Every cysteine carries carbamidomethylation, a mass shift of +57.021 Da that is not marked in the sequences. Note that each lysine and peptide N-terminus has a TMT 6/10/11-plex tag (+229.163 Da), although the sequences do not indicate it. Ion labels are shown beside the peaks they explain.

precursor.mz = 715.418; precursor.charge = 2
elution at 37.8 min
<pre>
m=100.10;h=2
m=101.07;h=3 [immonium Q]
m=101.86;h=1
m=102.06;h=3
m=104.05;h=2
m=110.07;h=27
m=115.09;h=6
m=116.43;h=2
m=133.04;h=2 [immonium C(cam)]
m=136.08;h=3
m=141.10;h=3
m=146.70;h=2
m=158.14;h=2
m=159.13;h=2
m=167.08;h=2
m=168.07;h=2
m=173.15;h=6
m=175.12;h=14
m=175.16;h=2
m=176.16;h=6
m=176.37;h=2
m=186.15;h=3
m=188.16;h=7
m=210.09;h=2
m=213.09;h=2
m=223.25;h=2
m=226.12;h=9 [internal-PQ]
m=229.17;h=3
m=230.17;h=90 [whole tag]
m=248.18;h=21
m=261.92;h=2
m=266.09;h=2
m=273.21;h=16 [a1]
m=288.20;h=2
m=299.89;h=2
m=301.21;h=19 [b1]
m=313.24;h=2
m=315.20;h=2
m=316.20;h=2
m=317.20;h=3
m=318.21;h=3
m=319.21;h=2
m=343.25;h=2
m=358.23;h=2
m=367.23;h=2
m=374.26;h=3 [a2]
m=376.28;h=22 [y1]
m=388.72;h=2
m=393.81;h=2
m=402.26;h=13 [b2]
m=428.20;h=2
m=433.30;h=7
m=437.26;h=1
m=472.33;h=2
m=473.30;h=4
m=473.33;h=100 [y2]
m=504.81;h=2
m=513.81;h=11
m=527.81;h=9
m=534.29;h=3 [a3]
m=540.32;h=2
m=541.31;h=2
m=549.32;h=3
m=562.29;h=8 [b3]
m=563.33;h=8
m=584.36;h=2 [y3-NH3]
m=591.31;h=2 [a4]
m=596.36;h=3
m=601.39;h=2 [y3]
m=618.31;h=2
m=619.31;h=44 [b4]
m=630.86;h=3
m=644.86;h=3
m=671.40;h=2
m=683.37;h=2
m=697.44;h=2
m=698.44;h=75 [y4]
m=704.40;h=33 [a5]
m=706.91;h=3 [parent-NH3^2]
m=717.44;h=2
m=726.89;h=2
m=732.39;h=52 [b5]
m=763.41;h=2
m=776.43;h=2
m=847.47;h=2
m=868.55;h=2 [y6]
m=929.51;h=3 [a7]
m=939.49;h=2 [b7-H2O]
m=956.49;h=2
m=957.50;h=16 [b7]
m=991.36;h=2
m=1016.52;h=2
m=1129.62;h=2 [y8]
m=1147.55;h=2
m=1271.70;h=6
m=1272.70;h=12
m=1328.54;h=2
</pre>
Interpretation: ATCGIPQPK
Probability correct: 0.99
Monoisotopic mass: 1428.8165 Da; Cleavages seen: 8 of 8; Protein: trypsin (habp2, A0A669DNA3); Measured neutral mass: 1428.821 Da; Termini: one end was not made by the enzyme; Order not shown by the fragments: none

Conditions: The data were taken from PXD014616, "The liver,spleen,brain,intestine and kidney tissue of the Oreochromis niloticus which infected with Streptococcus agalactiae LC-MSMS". Species sampled: Oreochromis niloticus niloticus. Proteolysis: trypsin. Mass spectrometer Q Exactive, fragmentation HCD.